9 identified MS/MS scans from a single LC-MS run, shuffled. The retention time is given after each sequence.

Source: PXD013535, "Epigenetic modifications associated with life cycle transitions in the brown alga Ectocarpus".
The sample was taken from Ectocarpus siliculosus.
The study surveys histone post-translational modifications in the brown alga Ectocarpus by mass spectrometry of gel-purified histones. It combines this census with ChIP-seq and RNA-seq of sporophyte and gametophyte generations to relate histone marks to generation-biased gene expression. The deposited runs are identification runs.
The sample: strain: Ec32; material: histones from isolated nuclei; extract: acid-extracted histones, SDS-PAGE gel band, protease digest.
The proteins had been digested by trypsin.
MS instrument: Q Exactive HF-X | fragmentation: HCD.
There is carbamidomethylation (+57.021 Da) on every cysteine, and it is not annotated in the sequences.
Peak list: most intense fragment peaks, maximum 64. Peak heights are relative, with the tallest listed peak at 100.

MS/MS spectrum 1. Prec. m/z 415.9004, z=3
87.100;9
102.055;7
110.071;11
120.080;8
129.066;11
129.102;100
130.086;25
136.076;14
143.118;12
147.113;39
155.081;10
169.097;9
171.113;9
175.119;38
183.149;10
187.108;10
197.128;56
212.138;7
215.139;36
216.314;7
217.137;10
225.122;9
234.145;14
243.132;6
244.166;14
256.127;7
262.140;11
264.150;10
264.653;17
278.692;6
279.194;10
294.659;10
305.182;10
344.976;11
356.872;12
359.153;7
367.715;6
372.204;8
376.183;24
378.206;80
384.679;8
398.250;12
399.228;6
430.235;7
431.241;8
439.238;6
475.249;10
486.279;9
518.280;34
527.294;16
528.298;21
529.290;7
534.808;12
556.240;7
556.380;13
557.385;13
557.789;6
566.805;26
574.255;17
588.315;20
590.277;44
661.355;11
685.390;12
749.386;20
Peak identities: 129.10 y1-18, 130.09 y1-17, 147.11 y1, 183.15 a2, 234.15 y2, 305.18 y3, 378.21 y11(3+), 430.24 y8-18(2+), 486.28 y10-64(2+), 518.28 y10(2+), 534.81 y11-64(2+), 566.81 y11(2+), 685.39 y7-64, 749.39 y7
Shortlist: {"LPGTKPM[Oxidation]TVASK": "99%"}
tR = 23.9 min

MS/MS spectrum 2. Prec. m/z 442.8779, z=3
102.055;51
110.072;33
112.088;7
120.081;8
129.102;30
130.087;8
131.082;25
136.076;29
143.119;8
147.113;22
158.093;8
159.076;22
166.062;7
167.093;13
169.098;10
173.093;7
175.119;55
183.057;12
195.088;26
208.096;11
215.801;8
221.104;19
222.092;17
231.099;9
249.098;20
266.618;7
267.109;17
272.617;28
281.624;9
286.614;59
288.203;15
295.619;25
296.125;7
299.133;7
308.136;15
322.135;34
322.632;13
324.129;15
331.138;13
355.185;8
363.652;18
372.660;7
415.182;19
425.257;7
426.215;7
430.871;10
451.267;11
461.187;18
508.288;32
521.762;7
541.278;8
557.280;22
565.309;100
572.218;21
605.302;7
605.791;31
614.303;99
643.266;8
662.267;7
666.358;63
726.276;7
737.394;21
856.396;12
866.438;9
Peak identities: 102.06 a1, 110.07 imm(H), 112.09 imm(R-17), 131.08 int. TG-28, 136.08 imm(Y), 158.09 y1-17, 159.08 int. TG, 167.09 int. HG-28, 173.09 int. AT, 175.12 y1, 195.09 int. HG, 222.09 b4-18(2+), 231.10 b4(2+), 249.10 b2-18, 267.11 b2, 286.61 b5-18(2+), 288.20 y2, 295.62 b5(2+), 322.14 b6-18(2+), 324.13 b3, 331.14 b6(2+), 372.66 b7-18(2+), 451.27 y3, 461.19 b4, 508.29 y4, 521.76 y10-18(2+), 565.31 y5, 572.22 b5-18, 666.36 y6, 737.39 y7, 866.44 y8
Shortlist: {"EHGHEATGGYIR": "99%"}
tR = 20.6 min

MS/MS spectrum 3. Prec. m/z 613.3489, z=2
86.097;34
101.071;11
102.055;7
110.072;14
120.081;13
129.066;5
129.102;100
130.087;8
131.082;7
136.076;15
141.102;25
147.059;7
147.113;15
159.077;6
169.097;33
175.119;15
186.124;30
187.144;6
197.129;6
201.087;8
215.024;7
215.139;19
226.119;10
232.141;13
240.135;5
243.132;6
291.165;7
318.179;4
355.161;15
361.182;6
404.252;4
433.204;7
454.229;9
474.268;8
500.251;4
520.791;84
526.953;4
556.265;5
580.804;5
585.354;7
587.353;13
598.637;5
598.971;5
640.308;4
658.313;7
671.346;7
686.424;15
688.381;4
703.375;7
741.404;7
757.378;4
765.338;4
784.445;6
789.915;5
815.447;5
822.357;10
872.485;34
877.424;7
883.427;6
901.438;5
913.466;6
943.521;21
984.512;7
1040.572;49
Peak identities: 86.10 imm(L/I), 101.07 int. AG-28, 102.06 imm(E), 129.07 int. AG, 169.10 b2-17, 175.12 y1, 186.12 b2, 226.12 int. PAG, 232.14 y2, 355.16 int. PAGE, 361.18 y3, 454.23 int. PAGEV, 474.27 y4, 520.79 y10(2+), 587.35 y5, 686.42 y6, 872.49 y8, 943.52 y9, 1040.57 y10
Shortlist: {"GKPAGEVLLEGR": "99%"}
tR = 35.0 min

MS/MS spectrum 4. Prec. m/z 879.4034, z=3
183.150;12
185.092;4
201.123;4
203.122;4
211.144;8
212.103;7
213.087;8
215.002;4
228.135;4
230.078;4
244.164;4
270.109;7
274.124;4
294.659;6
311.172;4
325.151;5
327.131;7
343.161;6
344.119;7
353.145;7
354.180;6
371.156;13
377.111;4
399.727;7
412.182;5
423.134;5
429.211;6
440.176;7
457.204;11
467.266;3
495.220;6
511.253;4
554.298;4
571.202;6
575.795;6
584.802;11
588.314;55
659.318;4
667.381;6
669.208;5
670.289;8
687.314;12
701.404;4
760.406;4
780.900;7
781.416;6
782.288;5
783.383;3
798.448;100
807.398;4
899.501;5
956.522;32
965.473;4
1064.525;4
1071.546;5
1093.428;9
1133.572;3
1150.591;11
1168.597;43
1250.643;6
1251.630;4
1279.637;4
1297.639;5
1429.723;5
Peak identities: 183.15 int. PL-28, 185.09 int. PD-28, 211.14 int. PL, 213.09 int. PD, 228.14 int. NI, 230.08 b3, 270.11 int. PDG, 274.12 int. LC, 294.66 y5(2+), 343.16 int. DNI, 344.12 b4, 371.16 int. PDGT, 377.11 int. CDT, 399.73 y7(2+), 429.21 a5, 440.18 b5-17, 457.20 b5, 575.80 y11-18(2+), 584.80 y11(2+), 588.31 y5, 659.32 a7, 670.29 b7-17, 687.31 b7, 781.42 y7-17, 798.45 y7, 899.50 y8, 956.52 y9, 1071.55 y10, 1150.59 y11-18, 1168.60 y11, 1279.64 y12-18, 1297.64 y12
Shortlist: {"GGDNIMVLCDTYEPDGTPLPTNTR": "99%"}
tR = 77.3 min

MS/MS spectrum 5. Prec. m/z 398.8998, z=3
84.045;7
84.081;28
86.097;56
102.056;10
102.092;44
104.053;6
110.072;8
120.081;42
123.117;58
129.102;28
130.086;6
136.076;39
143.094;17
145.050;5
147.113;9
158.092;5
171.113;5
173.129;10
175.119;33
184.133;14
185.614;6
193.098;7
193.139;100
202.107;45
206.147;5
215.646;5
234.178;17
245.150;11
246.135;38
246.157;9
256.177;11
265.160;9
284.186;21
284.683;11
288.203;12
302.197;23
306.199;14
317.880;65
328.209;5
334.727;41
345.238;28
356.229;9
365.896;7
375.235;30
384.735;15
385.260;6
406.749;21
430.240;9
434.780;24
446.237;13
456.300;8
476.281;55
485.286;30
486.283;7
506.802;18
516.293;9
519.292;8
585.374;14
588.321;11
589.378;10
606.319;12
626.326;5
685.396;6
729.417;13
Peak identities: 84.05 imm(Q-17), 84.08 imm(K-17), 86.10 imm(L/I), 136.08 imm(Y), 158.09 y1-17, 175.12 y1, 288.20 y2, 356.23 b3, 375.24 y3, 476.28 y4, 519.29 b4, 588.32 b5-18, 606.32 b5
Shortlist: {"KVQYSLTSIR": "99%"}
tR = 37.9 min

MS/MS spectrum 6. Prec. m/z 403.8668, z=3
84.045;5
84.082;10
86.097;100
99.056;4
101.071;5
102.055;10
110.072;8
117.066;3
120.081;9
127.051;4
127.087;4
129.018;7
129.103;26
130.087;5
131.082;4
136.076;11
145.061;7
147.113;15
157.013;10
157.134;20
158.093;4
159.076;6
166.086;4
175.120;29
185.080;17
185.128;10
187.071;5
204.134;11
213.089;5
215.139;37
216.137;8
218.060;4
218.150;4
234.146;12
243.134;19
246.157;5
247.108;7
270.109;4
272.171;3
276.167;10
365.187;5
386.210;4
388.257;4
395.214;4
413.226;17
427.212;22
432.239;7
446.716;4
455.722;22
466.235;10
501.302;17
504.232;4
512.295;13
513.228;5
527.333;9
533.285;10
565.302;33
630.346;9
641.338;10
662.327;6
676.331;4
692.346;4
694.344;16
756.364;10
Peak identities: 84.05 imm(E-18), 86.10 imm(L/I), 102.06 imm(E), 110.07 imm(H), 157.13 a2, 158.09 y1-17, 159.08 int. AD-28, 175.12 y1, 185.13 b2, 187.07 int. AD, 213.09 int. PD, 270.11 int. DGP, 276.17 y2, 395.21 y3-18, 413.23 y3, 427.21 y7(2+), 446.72 y8-18(2+), 455.72 y8(2+), 504.23 y9-18(2+), 512.30 y4, 641.34 y5, 756.36 y6
Shortlist: {"IADGPDEVHTR": "99%"}
tR = 24.5 min

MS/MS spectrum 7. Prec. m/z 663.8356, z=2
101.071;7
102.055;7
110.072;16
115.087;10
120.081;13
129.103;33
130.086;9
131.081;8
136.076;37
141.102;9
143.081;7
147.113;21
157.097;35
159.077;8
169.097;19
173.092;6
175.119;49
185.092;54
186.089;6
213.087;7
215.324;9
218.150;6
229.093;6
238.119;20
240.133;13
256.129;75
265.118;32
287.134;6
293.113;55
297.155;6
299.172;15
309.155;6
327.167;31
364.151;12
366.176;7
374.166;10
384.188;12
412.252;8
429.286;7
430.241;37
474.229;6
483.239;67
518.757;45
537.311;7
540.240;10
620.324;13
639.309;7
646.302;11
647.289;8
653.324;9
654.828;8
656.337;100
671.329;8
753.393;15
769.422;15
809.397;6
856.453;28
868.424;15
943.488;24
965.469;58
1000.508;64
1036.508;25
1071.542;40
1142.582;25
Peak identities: 102.06 imm(E), 115.09 int. AA-28, 131.08 int. AS-28, 141.10 int. PA-28, 143.08 int. AA, 157.10 a2, 159.08 int. AS, 169.10 int. PA, 175.12 y1, 185.09 b2, 238.12 b3-18, 240.13 int. PAA, 256.13 b3, 287.13 int. AAGS, 297.16 int. PAAG, 299.17 a4, 309.16 b4-18, 327.17 b4, 366.18 b5-18, 384.19 b5, 430.24 y4, 540.24 b7-18, 620.32 y13(2+), 639.31 y6-17, 653.32 b8-18, 654.83 prec-18(2+), 656.34 y6, 769.42 y7, 856.45 y8, 943.49 y9, 1000.51 y10, 1071.54 y11, 1142.58 y12
Shortlist: {"SPAAGSSLPEPASR": "99%"}
tR = 35.2 min

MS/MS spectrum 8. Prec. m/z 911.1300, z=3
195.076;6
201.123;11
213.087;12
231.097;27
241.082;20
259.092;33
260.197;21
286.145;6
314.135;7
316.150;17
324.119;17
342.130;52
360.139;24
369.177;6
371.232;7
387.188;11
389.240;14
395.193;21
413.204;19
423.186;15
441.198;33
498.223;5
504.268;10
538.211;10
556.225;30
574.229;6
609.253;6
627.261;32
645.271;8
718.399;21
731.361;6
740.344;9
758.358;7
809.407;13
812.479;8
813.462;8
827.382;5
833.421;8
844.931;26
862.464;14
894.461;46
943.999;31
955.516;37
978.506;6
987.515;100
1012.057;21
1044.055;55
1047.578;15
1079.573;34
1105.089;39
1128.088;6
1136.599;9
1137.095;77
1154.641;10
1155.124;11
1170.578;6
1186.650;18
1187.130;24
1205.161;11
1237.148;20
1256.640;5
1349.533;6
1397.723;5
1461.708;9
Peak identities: 201.12 int. TV, 231.10 a2, 241.08 b2-18, 259.09 b2, 260.20 y2, 316.15 int. TVD, 342.13 b3-18, 360.14 b3, 371.23 y3-18, 387.19 int. TVDA, 389.24 y3, 441.20 b4-18, 504.27 y4, 556.23 b5-18, 574.23 b5, 627.26 b6-18, 645.27 b6, 718.40 y6, 731.36 y13(2+), 740.34 b7-18, 758.36 b7, 809.41 y14(2+), 827.38 b8-18, 833.42 y7, 844.93 y15(2+), 862.46 y16-64(2+), 894.46 y16(2+), 944.00 y17(2+), 955.52 y18-64(2+), 978.51 y18-18(2+), 987.52 y18(2+), 1012.06 y19-64(2+), 1044.06 y19(2+), 1047.58 y20-64(2+), 1079.57 y20(2+), 1105.09 y21-64(2+), 1128.09 y21-18(2+), 1137.10 y21(2+), 1237.15 y23(2+), 1397.72 y13-64, 1461.71 y13
Shortlist: {"EETVDALSVVARPVEGM[Oxidation]VDTLDELK": "99%"}
tR = 82.7 min

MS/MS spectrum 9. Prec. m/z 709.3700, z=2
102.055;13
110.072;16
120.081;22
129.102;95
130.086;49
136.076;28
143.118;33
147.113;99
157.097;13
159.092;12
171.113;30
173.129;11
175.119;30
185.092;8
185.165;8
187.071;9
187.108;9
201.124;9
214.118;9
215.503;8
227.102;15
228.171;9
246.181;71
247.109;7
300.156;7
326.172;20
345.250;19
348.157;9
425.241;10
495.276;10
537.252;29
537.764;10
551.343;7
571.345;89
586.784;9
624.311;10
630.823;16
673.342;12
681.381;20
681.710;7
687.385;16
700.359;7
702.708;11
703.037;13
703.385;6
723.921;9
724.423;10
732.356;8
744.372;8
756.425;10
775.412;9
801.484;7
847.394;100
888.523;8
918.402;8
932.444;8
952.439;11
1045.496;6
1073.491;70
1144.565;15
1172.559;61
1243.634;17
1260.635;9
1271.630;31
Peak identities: 102.06 imm(E), 120.08 imm(F), 129.10 y1-18, 130.09 y1-17, 143.12 a2, 147.11 y1, 171.11 b2, 227.10 int. PE, 228.17 y2-18, 246.18 y2, 300.16 b3, 326.17 int. PEV, 345.25 y3, 425.24 int. PEVV, 495.28 y8(2+), 537.25 b9(2+), 571.35 y5, 586.78 b10(2+), 624.31 y10(2+), 700.36 prec-18(2+), 847.39 b7, 1045.50 a9, 1073.49 b9, 1144.57 a10, 1172.56 b10, 1243.63 a11, 1271.63 b11
Shortlist: {"GLEEFRDPEVVK": "98%"}
tR = 48.3 min